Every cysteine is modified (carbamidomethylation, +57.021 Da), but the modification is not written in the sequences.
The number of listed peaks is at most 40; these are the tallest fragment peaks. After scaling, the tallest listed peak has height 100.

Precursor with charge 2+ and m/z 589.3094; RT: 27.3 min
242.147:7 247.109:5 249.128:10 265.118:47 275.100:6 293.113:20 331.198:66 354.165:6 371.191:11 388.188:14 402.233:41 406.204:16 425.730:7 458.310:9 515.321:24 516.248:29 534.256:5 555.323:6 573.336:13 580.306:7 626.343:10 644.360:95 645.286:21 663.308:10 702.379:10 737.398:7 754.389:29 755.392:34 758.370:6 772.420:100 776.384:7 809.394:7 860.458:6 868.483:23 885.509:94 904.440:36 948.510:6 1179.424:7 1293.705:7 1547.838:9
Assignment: EYLQEIAPSK [firm, 99%]
Elemental formula: C53H84N12O18; Monoisotopic mass: 1176.6027 Da; Backbone bonds with an ion: 6 of 9; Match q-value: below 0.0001; Order not fixed by the main ion series: E1-Y2, P8-K10
Annotated peaks: 772.420 is y7; 644.360 is y6; 885.509 is y8; 331.198 is y3; 265.118 is a2; 402.233 is y4; 755.392 is y7-17; 516.248 is b4-18; 515.321 is y5; 868.483 is y8-17; 645.286 is b5-18; 293.113 is b2; 406.204 is b3; 388.188 is b3-18; 371.191 is int. LQE; 663.308 is b5; 626.343 is y6-18; 580.306 is precursor-18(2+); 776.384 is b6; 758.370 is b6-18; 275.100 is b2-18; 534.256 is b4

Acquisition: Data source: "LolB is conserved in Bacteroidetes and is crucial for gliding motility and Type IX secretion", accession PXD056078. The sample was obtained from Flavobacterium johnsoniae. Outer membrane fractions of Flavobacterium johnsoniae wild type and lolA1 or lolB1 deletion strains grown in rich CYE medium were compared by label-free proteomics. The aim was to see which outer membrane proteins and lipoproteins, especially gliding and Type IX secretion components, depend on LolA1 and LolB1. Digestion protease: trypsin. Instrument | timsTOF Pro.